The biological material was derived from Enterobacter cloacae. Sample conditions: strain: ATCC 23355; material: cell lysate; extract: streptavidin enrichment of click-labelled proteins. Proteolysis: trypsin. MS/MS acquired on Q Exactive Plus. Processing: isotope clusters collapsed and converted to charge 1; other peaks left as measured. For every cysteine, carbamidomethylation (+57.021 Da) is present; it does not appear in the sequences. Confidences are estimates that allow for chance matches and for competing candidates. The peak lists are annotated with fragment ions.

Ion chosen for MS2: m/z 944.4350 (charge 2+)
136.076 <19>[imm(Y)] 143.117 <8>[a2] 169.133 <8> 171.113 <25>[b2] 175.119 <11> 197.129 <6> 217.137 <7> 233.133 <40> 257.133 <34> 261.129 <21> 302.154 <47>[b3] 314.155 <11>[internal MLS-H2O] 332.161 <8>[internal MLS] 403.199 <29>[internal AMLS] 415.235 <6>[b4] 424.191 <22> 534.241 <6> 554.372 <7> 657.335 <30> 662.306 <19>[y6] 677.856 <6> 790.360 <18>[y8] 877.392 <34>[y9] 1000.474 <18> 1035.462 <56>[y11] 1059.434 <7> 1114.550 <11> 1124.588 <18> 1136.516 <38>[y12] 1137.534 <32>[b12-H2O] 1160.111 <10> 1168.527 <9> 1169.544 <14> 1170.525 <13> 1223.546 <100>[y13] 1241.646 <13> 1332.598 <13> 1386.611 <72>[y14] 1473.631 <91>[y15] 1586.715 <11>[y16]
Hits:
* VAMLSYSTGTSGAGS[+27.9949]DVEK	favoured, 80%
* another sequence or form	outside chance, 20%
Precursor neutral mass: 1886.855 Da